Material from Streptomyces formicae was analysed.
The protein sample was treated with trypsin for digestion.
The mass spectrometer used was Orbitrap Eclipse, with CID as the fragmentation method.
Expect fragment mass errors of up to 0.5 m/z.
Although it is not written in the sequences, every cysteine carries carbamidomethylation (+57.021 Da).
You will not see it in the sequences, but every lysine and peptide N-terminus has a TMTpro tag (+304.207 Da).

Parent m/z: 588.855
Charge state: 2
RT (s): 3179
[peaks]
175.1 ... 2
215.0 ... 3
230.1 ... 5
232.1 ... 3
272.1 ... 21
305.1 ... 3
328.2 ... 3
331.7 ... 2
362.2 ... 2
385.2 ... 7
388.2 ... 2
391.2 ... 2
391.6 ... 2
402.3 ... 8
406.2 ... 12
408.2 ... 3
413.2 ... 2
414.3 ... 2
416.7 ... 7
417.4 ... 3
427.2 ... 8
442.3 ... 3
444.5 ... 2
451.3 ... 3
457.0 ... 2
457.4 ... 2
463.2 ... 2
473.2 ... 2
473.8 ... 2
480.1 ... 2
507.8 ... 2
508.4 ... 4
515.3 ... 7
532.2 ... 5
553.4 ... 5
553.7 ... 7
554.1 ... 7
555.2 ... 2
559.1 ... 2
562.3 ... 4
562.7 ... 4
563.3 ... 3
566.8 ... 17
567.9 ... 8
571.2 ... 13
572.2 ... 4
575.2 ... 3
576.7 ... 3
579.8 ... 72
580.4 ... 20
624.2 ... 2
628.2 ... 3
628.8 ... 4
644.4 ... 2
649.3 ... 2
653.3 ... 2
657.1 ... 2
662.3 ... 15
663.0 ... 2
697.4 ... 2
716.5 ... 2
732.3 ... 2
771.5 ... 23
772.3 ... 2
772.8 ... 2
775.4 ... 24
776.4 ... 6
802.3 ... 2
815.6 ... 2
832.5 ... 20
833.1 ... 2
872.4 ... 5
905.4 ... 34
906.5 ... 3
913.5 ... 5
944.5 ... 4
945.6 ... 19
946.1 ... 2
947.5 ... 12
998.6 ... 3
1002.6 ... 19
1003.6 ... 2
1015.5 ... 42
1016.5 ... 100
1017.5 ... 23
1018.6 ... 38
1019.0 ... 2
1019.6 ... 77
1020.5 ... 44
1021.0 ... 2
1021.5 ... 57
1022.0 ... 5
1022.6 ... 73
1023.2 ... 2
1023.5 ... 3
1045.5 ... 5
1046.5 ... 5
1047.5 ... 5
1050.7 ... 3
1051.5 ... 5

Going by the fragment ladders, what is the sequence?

The uncharged mass of the precursor at m/z 588.855 (2+) is 1175.695 Da.

From the C-terminus, the y series, with water plus one proton (19.018) as its origin:
y1 175.1: +156.1 = R
y2 232.1: +57.0 = G
y4 402.3: +170.2 = a gap that may be A + V, or G + L/I (this step gives no order)
y5 515.3: +113.0 = L/I
y ion 771.5: +256.2 = maybe Q + Q
From: last y ion; to: whole peptide (MH+); difference: 405.2 = T with the terminal +304.21

Start at 1.007 (a proton) and follow the b series from the N-terminus:
b1 406.2: +405.2 = T with the terminal +304.21
b2 463.2: +57.0 = G
b4 662.3: +199.1 = a gap that may be A + Q (this step gives no order)
b5 775.4: +113.1 = L/I
b6 832.5: +57.1 = G
b7 945.6: +113.1 = L/I
b8 1002.6: +57.0 = G
Subtract the last b ion from the whole peptide (MH+, less water): 156.1 = R

These singly charged ions give only part of the sequence: TG<gap 199.1>LGLGR. Mass does not tell L from I, so L stands for either.

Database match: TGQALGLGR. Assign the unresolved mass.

199.1 = QA (calculated 199.096)
Calculated mass 1175.695 Da; observed 1175.695 Da.

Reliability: 0.99
Annotated peaks: {"parent-H2O²⁺": 579.8, "b5": 775.4, "y8": 771.5, "b6": 832.5, "b7": 945.6, "b8": 1002.6, "b4": 662.3, "b1": 406.2, "y4": 402.3, "y4-NH3": 385.2, "y5": 515.3, "b5 isotope": 776.4, "y2": 232.1, "y3-NH3": 328.2, "y1": 175.1, "b2": 463.2, "y7-NH3": 697.4, "b8 isotope": 1003.6, "y8 isotope": 772.3}